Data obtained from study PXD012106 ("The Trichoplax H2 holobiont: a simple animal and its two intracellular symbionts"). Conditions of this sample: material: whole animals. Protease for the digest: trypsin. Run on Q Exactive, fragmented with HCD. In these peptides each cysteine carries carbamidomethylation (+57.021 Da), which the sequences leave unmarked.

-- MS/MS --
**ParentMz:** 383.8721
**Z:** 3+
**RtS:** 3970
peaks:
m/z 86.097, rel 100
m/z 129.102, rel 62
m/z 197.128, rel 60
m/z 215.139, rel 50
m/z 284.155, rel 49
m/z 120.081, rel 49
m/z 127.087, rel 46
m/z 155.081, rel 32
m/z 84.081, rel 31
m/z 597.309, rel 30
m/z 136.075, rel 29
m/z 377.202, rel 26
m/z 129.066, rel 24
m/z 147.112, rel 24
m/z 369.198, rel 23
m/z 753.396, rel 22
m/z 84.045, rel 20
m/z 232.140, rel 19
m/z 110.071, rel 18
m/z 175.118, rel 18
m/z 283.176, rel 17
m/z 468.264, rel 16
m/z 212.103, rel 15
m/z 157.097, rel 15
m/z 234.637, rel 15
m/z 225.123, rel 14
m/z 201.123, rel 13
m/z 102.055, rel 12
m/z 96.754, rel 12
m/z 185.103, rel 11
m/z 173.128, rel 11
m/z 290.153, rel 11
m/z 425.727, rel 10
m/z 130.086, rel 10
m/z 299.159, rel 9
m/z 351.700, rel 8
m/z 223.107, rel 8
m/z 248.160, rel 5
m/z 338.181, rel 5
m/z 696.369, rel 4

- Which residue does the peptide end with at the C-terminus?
  That is arginine (R).

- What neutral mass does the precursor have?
  1148.594 Da, from (m/z − 1.00728) × 3.

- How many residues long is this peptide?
  Length: 11 residues.

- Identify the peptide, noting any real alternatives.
  EIGPGVEVHGR [99%]

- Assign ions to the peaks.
  84.045 (imm(E-H2O)), 86.097 (imm(L/I)), 102.055 (a1), 110.071 (imm(H)), 127.087 (internal-GP-CO), 129.102 (internal-GV-CO), 155.081 (internal-GP), 157.097 (internal-GV), 175.118 (y1), 185.103 (y3^2+), 212.103 (internal-GPG), 215.139 (a2), 225.123 (b2-H2O), 232.140 (y2), 234.637 (y4^2+), 284.155 (y8^3+), 290.153 (y5-H2O^2+), 299.159 (y5^2+), 369.198 (y3), 377.202 (y7^2+), 425.727 (y8^2+), 468.264 (y4), 597.309 (y5), 696.369 (y6), 753.396 (y7)